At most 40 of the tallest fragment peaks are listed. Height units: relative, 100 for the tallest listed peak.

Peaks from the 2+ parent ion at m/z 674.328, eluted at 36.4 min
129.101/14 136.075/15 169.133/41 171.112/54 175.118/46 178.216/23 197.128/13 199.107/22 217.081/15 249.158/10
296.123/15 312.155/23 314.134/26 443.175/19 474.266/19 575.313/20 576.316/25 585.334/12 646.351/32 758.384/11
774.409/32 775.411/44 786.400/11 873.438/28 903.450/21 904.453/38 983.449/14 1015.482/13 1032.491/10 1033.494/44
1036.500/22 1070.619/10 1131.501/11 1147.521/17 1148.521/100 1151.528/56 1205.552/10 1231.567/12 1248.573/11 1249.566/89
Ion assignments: y1 at 175.118, y5 at 585.334, y7 at 786.400, y8 at 873.438, y9 at 1036.500, y10 at 1151.528, b2 at 197.128, b3 at 312.155, a2 at 169.133, internal SPE-H2O at 296.123, internal SPE at 314.134, imm Y at 136.075
Best hit: PVDYSNSPEALR (confidence 0.99)
Formula: C58H90N16O21; Calculated mass: 1346.6466 Da; Explained intensity: 30%; Bond coverage: 6 of 11; Source protein: Very long chain fatty acid elongase 1 (ELOVL1, Q9BW60); Protein positions: 95-106; Organism: Homo sapiens; Peptide ends: one end was not made by the enzyme; Residues the ladder does not order: P1-V2, N6-S7, P8-L11

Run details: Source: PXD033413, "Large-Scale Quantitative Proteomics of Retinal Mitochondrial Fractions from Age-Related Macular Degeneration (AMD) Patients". The sample under study is from Homo sapiens. The sample: material: retinal pigment epithelium, organelle-enriched fraction; clinical group: early AMD (Minnesota Grading System stage 2). Digestion of the proteins employed trypsin. Spectra from Orbitrap Fusion Lumos.